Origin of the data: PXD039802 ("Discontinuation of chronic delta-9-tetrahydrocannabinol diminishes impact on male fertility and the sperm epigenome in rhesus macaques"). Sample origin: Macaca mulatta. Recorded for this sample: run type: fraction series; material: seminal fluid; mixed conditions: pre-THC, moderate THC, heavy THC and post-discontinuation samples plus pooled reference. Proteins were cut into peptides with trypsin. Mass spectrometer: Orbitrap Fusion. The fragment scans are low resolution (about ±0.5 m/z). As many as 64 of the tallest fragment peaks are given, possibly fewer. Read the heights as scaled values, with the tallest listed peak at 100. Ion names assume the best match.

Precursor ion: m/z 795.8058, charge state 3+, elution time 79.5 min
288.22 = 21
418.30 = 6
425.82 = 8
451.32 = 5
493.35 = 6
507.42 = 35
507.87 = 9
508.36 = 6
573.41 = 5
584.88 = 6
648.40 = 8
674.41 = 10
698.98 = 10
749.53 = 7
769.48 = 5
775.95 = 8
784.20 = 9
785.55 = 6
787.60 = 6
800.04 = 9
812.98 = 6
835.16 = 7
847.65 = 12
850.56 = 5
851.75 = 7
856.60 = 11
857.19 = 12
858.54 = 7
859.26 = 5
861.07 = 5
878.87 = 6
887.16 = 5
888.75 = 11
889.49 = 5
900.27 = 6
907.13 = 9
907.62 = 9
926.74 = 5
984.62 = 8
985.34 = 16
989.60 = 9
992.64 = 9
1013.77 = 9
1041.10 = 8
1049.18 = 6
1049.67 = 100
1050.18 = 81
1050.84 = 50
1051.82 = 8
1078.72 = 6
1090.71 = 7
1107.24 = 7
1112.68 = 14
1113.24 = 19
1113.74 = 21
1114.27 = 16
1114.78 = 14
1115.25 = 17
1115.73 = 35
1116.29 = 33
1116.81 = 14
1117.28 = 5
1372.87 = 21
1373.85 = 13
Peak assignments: y2+ at 288.22, y5+ at 573.41, y6+ at 674.41, y7+ at 787.60, y9+ at 989.60, y10+ at 1090.71, y13+ at 1372.87, y15++ at 984.62, b1+ at 418.30, b2+ at 850.56, b2++ at 425.82, b3+ at 1013.77, b3++ at 507.42, b6++ at 648.40, b7++ at 698.98, b8++ at 749.53, b9++ at 800.04, b10++ at 856.60, b11++ at 907.13, b14++ at 1049.67, y7-H2O+ at 769.48, b10-H2O++ at 847.65, b12-H2O++ at 926.74, y13+ isotope at 1373.85
Likeliest peptide: (tmtpro)-IK(tmtpro)YPGQTTTLTGLDIR
Posterior probability: 99%
Calculated mass: 2384.3924 Da
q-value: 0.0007
Stretches of unproven order: P4-Q6, G12-D14, I15-R16